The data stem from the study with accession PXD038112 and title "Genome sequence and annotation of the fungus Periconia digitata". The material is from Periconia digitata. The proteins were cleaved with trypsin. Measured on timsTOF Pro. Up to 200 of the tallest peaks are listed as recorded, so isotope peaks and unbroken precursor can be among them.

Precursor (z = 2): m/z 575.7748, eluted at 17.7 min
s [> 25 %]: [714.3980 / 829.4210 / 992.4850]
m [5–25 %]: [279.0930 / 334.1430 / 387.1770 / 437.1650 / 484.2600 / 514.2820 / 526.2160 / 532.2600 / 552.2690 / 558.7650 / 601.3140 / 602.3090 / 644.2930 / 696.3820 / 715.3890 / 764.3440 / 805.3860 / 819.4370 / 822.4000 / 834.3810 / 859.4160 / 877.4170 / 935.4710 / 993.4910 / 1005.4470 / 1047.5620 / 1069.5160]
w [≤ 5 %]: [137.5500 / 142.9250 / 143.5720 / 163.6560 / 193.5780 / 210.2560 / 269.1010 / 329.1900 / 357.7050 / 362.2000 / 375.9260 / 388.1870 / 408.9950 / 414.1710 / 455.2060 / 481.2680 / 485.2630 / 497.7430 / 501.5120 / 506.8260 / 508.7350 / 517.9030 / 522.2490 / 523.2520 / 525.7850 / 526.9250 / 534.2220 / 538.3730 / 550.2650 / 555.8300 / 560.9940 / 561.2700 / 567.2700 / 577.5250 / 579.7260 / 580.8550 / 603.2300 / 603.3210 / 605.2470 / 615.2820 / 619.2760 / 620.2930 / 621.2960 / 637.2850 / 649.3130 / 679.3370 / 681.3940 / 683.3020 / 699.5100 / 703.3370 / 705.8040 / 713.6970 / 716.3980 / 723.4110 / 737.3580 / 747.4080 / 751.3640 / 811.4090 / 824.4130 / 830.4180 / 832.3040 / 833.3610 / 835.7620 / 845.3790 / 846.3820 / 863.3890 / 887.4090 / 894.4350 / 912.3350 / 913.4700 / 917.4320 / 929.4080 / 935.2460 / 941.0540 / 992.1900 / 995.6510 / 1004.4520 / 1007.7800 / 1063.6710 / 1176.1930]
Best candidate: SAYDLSVHMK 99%
Mass error: -12.0 ppm; Share of listed intensity explained: 49%; Bond coverage: 7 of 9; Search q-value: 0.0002; Protein match: glycine--tRNA ligase (PDIGIT_LOCUS6980, A0A9W4UGK9); Position in protein: 443-452; Organism: Periconia digitata; Measured neutral mass: 1149.535 Da
Peak assignments: y_7 (829.4210), y_8 (992.4850), y_6 (714.3980), y_5 (601.3140), y_8 iso1 (993.4910), b_4 (437.1650), y_6-H2O (696.3820), y_9(2+) (532.2600), y_4 (514.2820), y_6(2+) (357.7050), y_7 iso1 (830.4180), y_7-H2O (811.4090), b_6-H2O (619.2760), prec-NH3(2+) (567.2700), internal-SVHM (455.2060), b_9 (1004.4520), b_6 (637.2850)